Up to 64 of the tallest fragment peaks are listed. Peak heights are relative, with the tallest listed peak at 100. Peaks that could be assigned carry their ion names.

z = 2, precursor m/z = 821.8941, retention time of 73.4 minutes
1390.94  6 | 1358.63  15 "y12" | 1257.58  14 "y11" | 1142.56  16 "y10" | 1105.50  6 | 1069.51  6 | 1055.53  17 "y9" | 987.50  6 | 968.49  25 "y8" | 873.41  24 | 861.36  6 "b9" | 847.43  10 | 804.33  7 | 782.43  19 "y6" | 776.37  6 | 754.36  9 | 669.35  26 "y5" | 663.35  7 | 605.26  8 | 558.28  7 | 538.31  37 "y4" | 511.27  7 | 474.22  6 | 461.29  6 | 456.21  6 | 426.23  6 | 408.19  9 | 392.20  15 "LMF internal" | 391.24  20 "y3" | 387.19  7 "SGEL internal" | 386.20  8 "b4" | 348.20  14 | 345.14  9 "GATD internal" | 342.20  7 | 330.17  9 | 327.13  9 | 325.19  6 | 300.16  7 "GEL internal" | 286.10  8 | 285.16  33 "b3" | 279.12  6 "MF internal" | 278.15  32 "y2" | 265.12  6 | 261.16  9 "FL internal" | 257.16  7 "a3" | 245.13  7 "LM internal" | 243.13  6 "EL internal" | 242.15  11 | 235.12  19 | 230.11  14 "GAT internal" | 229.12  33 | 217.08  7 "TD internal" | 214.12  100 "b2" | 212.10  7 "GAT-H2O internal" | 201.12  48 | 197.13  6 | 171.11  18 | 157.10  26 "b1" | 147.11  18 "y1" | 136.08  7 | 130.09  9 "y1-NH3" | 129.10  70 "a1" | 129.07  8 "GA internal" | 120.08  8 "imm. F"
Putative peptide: (+43.01)-IGATDSSGELMFLMK (confidence 0.99)
Mods: carbamylation on the N-terminus
Precursor mass error: -0.4 ppm
Measured neutral mass: 1641.774 Da
Order taken from the database: G8-E9

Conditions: Species sampled: Homo sapiens. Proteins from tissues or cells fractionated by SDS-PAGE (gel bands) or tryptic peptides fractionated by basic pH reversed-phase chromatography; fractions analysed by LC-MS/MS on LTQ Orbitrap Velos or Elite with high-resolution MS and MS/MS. Sample conditions: clinical group: histologically normal; time: adult; material: monocytes; extract: basic reversed-phase peptide fractionation; method: basic reversed-phase fractionation, LTQ Orbitrap Elite; fraction: 22. Ions fragmented via HCD.